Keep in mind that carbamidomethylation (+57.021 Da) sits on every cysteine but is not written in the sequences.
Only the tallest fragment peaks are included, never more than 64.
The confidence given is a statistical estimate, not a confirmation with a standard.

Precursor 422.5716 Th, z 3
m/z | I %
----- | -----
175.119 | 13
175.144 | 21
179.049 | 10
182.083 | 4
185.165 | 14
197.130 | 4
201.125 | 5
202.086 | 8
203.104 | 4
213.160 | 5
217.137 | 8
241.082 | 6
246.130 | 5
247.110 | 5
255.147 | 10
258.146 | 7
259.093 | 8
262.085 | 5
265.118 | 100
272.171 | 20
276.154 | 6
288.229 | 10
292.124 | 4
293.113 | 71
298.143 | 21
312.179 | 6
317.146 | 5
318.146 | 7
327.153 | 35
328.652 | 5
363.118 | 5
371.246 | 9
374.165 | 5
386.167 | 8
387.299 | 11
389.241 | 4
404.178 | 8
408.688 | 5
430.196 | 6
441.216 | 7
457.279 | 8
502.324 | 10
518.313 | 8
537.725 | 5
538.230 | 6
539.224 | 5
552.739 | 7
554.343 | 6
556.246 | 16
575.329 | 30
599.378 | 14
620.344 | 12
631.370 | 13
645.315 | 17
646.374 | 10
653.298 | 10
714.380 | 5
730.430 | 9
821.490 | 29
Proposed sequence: KAISGYAGFVPR - 99%
Calculated monoisotopic mass: 1264.6928 Da | Residues whose order the peaks leave open: K1-G5
Labelled peaks: 175.119 = y1, 272.171 = y2, 371.246 = y3, 518.313 = y4, 575.329 = y5, 646.374 = y6, 457.279 = b5, 620.344 = b6, 255.147 = y2-NH3

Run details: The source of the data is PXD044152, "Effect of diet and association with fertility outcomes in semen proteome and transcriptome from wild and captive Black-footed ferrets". Taxonomy: Mustela nigripes. The sample: material: semen (pooled by diet group); method: C18 nanoLC 60 min, Orbitrap Exploris 480, data-dependent acquisition. Proteins were proteolysed with trypsin.